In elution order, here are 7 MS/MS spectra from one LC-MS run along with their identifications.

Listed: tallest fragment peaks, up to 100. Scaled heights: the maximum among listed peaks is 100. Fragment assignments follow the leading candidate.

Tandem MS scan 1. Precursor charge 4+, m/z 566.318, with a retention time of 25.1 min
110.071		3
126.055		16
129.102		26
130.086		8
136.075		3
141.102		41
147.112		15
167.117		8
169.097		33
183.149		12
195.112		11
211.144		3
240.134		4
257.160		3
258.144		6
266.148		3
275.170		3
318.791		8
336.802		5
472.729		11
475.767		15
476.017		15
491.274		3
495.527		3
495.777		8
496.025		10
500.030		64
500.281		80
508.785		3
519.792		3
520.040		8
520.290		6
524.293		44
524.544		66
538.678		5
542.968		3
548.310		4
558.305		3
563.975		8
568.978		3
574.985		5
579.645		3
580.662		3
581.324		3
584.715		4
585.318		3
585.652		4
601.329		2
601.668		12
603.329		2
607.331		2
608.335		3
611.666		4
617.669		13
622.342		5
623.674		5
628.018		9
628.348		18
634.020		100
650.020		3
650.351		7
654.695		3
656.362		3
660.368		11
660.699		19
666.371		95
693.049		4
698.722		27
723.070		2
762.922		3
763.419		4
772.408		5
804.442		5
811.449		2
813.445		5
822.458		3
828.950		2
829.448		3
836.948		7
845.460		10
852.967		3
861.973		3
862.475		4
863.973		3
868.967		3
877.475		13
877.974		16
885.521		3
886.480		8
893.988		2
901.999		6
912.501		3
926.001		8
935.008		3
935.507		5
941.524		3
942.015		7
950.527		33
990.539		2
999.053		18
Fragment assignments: 129.102 -> y1-H2O | 130.086 -> y1-NH3 | 136.075 -> immonium Y | 141.102 -> a2 | 147.112 -> y1 | 167.117 -> PP-CO internal | 169.097 -> b2 | 183.149 -> PI-CO internal | 195.112 -> PP internal | 211.144 -> PI internal | 257.160 -> y2-H2O | 258.144 -> y2-NH3 | 266.148 -> b3 | 275.170 -> y2 | 500.030 -> y20 4+ | 500.281 -> y5-H2O | 524.293 -> y21 4+ | 524.544 -> y21 4+ 13C | 563.975 -> y17 3+ | 601.668 -> y18 3+ | 634.020 -> y19 3+ | 660.368 -> b7 | 666.371 -> y20 3+ | 698.722 -> y21 3+ | 828.950 -> b17-NH3 2+ | 829.448 -> b17-NH3 2+ 13C | 836.948 -> y17-NH3 2+ | 845.460 -> y17 2+ | 863.973 -> b18-H2O 2+ | 885.521 -> y9 | 901.999 -> y18 2+ | 935.008 -> b20-H2O 2+ | 935.507 -> b20-NH3 2+ | 941.524 -> y19-H2O 2+ | 942.015 -> y19-NH3 2+ | 950.527 -> y19 2+ | 990.539 -> y20-NH3 2+ | 999.053 -> y20 2+
Proposed sequence: PAPPPISGGGYRARPAKAAATQK
Confidence: fairly high
Modified residues: none
Formula: C100H164N32O28
Order taken from the database: P1-A2, G8-R14, P15-T21

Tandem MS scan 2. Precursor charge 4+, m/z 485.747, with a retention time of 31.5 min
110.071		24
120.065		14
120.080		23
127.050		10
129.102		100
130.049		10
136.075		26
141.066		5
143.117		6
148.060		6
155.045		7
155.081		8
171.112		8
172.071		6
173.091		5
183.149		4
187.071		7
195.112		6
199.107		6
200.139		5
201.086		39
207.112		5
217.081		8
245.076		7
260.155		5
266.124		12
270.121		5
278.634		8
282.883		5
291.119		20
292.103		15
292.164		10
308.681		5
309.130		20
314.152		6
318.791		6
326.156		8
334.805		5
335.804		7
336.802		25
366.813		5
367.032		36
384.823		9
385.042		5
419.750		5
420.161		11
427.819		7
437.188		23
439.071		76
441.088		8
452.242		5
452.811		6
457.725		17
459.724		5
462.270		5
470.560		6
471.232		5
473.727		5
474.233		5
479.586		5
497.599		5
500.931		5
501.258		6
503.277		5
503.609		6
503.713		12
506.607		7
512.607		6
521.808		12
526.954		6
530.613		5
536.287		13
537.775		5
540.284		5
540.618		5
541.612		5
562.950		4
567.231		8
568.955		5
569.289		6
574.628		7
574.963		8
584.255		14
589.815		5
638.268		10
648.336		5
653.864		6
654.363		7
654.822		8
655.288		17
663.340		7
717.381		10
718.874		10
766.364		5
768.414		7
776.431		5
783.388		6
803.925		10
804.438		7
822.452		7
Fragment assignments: 110.071 -> immonium H | 120.080 -> immonium F | 136.075 -> immonium Y | 155.045 -> b2-NH3 | 172.071 -> b2 | 201.086 -> y2-H2O | 291.119 -> b3-H2O | 292.103 -> b3-NH3 | 309.130 -> b3 | 420.161 -> b4-NH3 | 437.188 -> b4 | 462.270 -> SFKV internal | 473.727 -> b8 2+ | 474.233 -> b8 2+ 13C | 479.586 -> b12 3+ | 512.607 -> b13 3+ | 536.287 -> b14 3+ | 537.775 -> b9 2+ | 567.231 -> b5-NH3 | 574.628 -> b15 3+ | 574.963 -> b15 3+ 13C | 584.255 -> b5 | 638.268 -> b6-NH3 | 654.822 -> b11 2+ | 655.288 -> b6 | 718.874 -> b12 2+ | 766.364 -> b7-NH3 | 768.414 -> b13 2+ | 783.388 -> b7 | 803.925 -> b14 2+
Proposed sequence: GNHQFAKYKSFKVADEA
Confidence: high
Modified residues: none
Formula: C88H130N24O26
Order taken from the database: G1-N2, S10-F11, E16-A17

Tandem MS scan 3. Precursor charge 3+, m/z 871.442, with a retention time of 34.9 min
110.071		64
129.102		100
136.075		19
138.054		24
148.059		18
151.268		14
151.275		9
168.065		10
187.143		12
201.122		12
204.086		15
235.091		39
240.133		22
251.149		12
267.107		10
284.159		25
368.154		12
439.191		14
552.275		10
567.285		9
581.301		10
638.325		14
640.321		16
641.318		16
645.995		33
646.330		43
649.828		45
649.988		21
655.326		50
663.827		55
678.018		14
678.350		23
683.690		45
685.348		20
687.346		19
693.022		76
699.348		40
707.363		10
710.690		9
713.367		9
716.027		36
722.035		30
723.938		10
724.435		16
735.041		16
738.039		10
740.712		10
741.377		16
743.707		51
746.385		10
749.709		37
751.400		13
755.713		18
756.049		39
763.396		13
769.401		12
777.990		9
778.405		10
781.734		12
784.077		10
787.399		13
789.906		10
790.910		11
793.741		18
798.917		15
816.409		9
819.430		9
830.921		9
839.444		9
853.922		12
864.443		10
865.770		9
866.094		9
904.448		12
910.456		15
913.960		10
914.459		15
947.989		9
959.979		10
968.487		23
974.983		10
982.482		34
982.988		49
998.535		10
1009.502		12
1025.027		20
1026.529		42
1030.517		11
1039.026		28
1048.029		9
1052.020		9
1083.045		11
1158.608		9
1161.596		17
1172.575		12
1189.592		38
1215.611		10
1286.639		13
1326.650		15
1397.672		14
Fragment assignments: 110.071 -> immonium H | 136.075 -> immonium Y | 148.059 -> y1 | 235.091 -> y2 | 240.133 -> b2-H2O | 368.154 -> TEH internal | 439.191 -> ATEH internal | 663.827 -> b12 2+ | 699.348 -> b13 2+ | 713.367 -> b7 | 763.396 -> b14 2+ | 789.906 -> b15-H2O 2+ | 798.917 -> b15 2+ | 865.770 -> p-NH3 3+ | 913.960 -> b17 2+ | 914.459 -> b17 2+ 13C | 982.482 -> b18 2+ | 982.988 -> b18 2+ 13C | 998.535 -> a10 | 1009.502 -> b10-NH3 | 1026.529 -> b10 | 1030.517 -> b19-NH3 2+ | 1039.026 -> b19 2+ | 1161.596 -> a11 | 1172.575 -> b11-NH3 | 1189.592 -> b11 | 1215.611 -> y11 | 1286.639 -> y12 | 1326.650 -> b12 | 1397.672 -> b13
Proposed sequence: KENGGARLAEYHAKATEHLSTLSE
Confidence: high
Modified residues: none
Formula: C111H178N34O39
Order taken from the database: K1-R7, L8-E10, T16-E17, S20-L22

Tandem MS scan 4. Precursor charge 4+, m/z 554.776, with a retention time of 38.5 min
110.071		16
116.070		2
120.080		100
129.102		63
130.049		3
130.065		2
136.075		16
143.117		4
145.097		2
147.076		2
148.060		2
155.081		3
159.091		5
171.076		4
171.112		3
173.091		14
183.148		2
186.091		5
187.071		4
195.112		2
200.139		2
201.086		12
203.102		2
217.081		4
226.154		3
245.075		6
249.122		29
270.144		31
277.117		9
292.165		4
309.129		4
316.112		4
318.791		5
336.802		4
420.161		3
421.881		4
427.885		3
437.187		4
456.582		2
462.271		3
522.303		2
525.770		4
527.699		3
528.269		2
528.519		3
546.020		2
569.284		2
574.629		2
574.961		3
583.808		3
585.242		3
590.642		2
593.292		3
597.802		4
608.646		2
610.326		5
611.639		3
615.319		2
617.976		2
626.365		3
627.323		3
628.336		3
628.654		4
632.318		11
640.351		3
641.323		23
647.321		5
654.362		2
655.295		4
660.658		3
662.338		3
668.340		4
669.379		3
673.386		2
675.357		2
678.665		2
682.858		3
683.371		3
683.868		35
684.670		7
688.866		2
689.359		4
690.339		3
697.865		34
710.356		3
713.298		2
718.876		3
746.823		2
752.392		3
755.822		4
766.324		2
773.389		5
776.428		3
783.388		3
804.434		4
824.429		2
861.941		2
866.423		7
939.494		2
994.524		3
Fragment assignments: 110.071 -> immonium H | 120.080 -> immonium F | 136.075 -> immonium Y | 201.086 -> y2-H2O | 249.122 -> a2 | 277.117 -> b2 | 309.129 -> GNH internal | 316.112 -> y3-H2O | 437.187 -> GNHQ internal | 462.271 -> SFKV internal | 585.242 -> b5 | 628.336 -> b16 3+ | 632.318 -> y6 | 647.321 -> y17 3+ | 690.339 -> y18 3+ | 710.356 -> b12-H2O 2+ | 713.298 -> b6 | 752.392 -> y13 2+ | 866.423 -> y8 | 994.524 -> y9
Proposed sequence: FEGNHQFAKYKSFKVADEA
Confidence: fairly high
Modified residues: none
Formula: C102H146N26O30
Order taken from the database: G3-H5, F7-Y10, S12-F13, K14-A16, D17-A19

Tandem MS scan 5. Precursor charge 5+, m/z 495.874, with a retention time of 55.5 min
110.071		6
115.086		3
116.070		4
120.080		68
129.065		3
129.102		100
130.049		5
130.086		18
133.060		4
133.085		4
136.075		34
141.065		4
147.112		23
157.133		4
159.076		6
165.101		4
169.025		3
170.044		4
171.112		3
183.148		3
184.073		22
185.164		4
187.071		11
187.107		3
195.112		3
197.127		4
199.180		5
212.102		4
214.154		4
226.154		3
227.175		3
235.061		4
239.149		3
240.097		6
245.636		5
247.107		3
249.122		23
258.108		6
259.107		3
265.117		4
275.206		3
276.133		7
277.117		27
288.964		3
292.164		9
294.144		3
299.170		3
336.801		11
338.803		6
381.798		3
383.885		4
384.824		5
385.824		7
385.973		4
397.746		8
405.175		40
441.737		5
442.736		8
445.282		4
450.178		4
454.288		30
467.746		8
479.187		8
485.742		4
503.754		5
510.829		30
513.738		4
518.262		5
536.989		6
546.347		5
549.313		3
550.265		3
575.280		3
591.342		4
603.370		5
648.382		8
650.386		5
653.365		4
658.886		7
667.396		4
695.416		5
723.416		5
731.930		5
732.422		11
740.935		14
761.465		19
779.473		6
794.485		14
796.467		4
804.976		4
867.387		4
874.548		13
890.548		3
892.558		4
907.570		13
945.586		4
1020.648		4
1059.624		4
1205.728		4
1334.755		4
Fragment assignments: 120.080 -> immonium F | 129.102 -> y1-H2O | 130.086 -> y1-NH3 | 136.075 -> immonium Y | 147.112 -> y1 | 159.076 -> GE-CO internal | 171.112 -> LG internal | 187.071 -> GE internal | 199.180 -> LL-CO internal | 227.175 -> LL internal | 240.097 -> EQ-H2O internal | 247.107 -> YT-H2O internal | 249.122 -> a2 | 258.108 -> EQ internal | 259.107 -> b2-H2O | 265.117 -> YT internal | 275.206 -> y2 | 276.133 -> FQ internal | 277.117 -> b2 | 292.164 -> YK internal | 299.170 -> QLG internal | 397.746 -> y6 2+ | 405.175 -> b3 | 445.282 -> y7-H2O 2+ | 454.288 -> y7 2+ | 510.829 -> y8 2+ | 518.262 -> b4 | 536.989 -> y13 3+ | 546.347 -> y9 2+ | 549.313 -> RYTK internal | 575.280 -> b5 | 591.342 -> y14 3+ | 603.370 -> y10 2+ | 653.365 -> y16 3+ | 658.886 -> y11-NH3 2+ | 667.396 -> y11 2+ | 695.416 -> y5 | 731.930 -> y12-H2O 2+ | 732.422 -> y12-NH3 2+ | 740.935 -> y12 2+ | 794.485 -> y6 | 796.467 -> y13-NH3 2+ | 804.976 -> y13 2+ | 867.387 -> b7 | 890.548 -> y7-NH3 | 907.570 -> y7 | 1020.648 -> y8 | 1205.728 -> y10
Proposed sequence: FEQLGEYKFQNALLVRYTKK
Confidence: high
Modified residues: none
Formula: C116H179N29O31
Order taken from the database: F1-E2, R16-T18

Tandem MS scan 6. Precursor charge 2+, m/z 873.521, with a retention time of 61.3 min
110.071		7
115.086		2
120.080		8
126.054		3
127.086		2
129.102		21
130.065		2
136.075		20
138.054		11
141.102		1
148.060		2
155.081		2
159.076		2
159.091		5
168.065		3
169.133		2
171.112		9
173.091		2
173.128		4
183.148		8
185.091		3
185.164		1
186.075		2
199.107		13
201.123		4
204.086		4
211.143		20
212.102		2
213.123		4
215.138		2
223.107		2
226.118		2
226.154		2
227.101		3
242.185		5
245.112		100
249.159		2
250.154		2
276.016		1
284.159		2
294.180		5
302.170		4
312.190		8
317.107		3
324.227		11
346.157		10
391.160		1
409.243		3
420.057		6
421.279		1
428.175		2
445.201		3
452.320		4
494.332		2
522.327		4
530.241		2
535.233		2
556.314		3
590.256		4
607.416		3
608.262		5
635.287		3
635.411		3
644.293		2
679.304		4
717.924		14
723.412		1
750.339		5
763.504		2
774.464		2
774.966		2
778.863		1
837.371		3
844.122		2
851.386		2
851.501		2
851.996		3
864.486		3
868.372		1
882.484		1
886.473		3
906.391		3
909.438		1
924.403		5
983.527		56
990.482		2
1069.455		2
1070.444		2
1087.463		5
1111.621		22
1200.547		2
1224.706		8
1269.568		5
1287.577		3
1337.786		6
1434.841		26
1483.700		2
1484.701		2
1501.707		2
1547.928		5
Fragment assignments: 136.075 -> immonium Y | 171.112 -> a2 | 199.107 -> b2 | 213.123 -> y2 | 294.180 -> b3-H2O | 312.190 -> b3 | 324.227 -> LPL internal | 409.243 -> b4 | 421.279 -> PLPL internal | 452.320 -> PLIK internal | 494.332 -> a5 | 522.327 -> b5 | 556.314 -> y10 2+ | 607.416 -> a6 | 635.411 -> b6 | 717.924 -> y13 2+ | 723.412 -> y7 | 763.504 -> b7 | 774.464 -> y14 2+ | 774.966 -> y14 2+ 13C | 886.473 -> y8 | 983.527 -> y9 | 1111.621 -> y10 | 1224.706 -> y11 | 1337.786 -> y12 | 1434.841 -> y13 | 1547.928 -> y14
Proposed sequence: TPLPLIKPYSGPRLPP
Confidence: high
Modified residues: none
Formula: C84H136N20O20
Order taken from the database: T1-P2, S10-L14

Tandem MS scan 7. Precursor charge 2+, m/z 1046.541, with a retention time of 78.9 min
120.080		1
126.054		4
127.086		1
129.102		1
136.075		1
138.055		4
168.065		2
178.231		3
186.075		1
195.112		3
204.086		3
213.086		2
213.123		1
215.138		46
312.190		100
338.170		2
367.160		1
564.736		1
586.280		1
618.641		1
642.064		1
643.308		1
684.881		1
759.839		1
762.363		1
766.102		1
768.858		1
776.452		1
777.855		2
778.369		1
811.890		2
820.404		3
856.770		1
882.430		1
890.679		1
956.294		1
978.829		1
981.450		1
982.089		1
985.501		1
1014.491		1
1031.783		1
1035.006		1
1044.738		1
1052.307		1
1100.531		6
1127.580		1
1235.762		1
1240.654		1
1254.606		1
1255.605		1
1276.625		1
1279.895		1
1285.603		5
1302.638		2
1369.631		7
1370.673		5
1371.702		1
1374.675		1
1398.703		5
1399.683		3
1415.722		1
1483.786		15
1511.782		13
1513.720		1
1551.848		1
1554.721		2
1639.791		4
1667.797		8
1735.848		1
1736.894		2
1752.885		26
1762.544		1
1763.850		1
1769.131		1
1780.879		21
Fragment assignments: 120.080 -> immonium F | 127.086 -> a2 | 195.112 -> PP internal | 213.086 -> PD internal | 215.138 -> y2 | 312.190 -> y3 | 367.160 -> b4 | 768.858 -> b15-H2O 2+ | 777.855 -> b15 2+ | 882.430 -> b17-NH3 2+ | 1254.606 -> b12 | 1255.605 -> b12 13C | 1369.631 -> b13 | 1551.848 -> y14 | 1554.721 -> b15 | 1639.791 -> a16 | 1667.797 -> b16 | 1752.885 -> a17 | 1763.850 -> b17-NH3 | 1780.879 -> b17
Proposed sequence: GPDPSSPAFRIEDANLIPPV
Confidence: fairly high
Modified residues: none
Formula: C94H146N24O30
Order taken from the database: G1-P4, P7-E12, A14-N15, P19-V20

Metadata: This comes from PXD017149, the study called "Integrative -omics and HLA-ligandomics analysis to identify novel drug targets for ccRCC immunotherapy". The sample was prepared from Homo sapiens. HLA ligandomics of clear cell renal cell carcinoma tumors, paired non-tumor kidney tissue and benign tissues was used to find tumor-exclusive HLA-presented peptides. These were intersected with ccRCC-enriched pathway genes from transcriptomics to propose immunotherapy targets. HLA class I (W6/32) and class II (Tü39, L243) peptide complexes immunoaffinity purified from tissue; peptides analysed by reversed-phase nanoLC-MS/MS on LTQ Orbitrap, five technical replicates per sample; Proteome Discoverer search, unspecific cleavage, 5% FDR. No protease digestion was performed before the peptides were measured. Note that the data were acquired on LTQ Orbitrap with HCD fragmentation.